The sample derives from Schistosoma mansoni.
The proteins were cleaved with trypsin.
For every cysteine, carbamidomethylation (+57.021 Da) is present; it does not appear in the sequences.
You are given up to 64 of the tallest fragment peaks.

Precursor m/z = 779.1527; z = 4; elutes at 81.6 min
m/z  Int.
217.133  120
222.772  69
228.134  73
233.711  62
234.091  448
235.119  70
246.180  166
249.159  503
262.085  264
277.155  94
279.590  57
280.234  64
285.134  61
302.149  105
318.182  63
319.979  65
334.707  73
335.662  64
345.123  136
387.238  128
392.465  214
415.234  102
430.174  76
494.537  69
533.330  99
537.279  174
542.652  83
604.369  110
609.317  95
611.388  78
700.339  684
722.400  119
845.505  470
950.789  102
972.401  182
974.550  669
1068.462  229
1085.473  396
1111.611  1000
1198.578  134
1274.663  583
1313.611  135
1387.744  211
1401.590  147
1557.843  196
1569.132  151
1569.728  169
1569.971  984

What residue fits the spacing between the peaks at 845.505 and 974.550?
The two peaks differ by 129.045; this matches glutamate (E), residue mass 129.043.

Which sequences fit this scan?
CTTNPNHFLINPFGLLYHEIQASSLVK
Est. probability: 0.99
Not ruled out: none in contention

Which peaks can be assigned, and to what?
1111.611 -> y10, 974.550 -> y9, 1274.663 -> y11, 249.159 -> int. LY-CO, 845.505 -> y8, 234.091 -> a2, 1085.473 -> b9, 262.085 -> b2, 1068.462 -> b9-NH3, 1387.744 -> y12, 1557.843 -> y14, 972.401 -> b8, 246.180 -> y2, 345.123 -> b3-H2O, 1198.578 -> b10, 722.400 -> int. PNHFLI, 604.369 -> y6, 302.149 -> int. PFG, 415.234 -> int. PFGL, 533.330 -> y5, 609.317 -> int. PNHFL, 277.155 -> int. LY, 430.174 -> int. YHE, 228.134 -> int. IN, 318.182 -> int. FGL, 285.134 -> int. HF

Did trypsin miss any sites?
No, none.